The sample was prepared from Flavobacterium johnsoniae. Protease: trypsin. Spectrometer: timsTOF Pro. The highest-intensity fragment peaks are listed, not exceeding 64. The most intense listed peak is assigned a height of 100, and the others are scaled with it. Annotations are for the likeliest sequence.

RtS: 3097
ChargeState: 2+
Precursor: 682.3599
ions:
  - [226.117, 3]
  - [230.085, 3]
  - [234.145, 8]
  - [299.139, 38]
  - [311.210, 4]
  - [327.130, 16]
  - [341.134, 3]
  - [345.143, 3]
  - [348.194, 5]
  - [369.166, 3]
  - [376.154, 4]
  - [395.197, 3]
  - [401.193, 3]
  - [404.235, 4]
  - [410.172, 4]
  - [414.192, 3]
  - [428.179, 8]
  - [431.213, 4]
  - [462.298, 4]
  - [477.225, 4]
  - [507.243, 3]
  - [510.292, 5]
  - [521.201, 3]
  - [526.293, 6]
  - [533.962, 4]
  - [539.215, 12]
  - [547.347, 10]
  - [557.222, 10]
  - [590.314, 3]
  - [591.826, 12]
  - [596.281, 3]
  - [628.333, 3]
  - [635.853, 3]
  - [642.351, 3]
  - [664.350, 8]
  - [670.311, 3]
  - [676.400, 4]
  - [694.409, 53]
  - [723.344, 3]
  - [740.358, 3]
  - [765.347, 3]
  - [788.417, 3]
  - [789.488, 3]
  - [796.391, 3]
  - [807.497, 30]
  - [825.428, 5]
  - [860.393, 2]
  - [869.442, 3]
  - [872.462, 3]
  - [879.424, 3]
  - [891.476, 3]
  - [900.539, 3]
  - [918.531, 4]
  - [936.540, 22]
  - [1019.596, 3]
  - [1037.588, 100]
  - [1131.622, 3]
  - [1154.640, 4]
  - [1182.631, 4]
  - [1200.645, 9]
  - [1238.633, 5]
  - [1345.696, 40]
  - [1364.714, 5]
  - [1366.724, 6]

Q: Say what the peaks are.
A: y2 234.145; y5 547.347; y6 694.409; y7 807.497; y8 936.540; y9 1037.588; y10 1200.645; b2 327.130; b3 428.179; b4 557.222; b5 670.311; y6-H2O 676.400; y7-H2O 789.488; y8-H2O 918.531; y9-H2O 1019.596; y9-H2O²⁺ 510.292; y10-H2O 1182.631; y10-H2O²⁺ 591.826; b3-H2O 410.172; b4-H2O 539.215; a2 299.139; internal-IFS 348.194; internal-YTEI 507.243

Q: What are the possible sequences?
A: YYTEIFSILSK, confident, 99%

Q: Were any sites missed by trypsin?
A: No missed sites.

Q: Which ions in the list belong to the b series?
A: b2, b3, b4 and b5.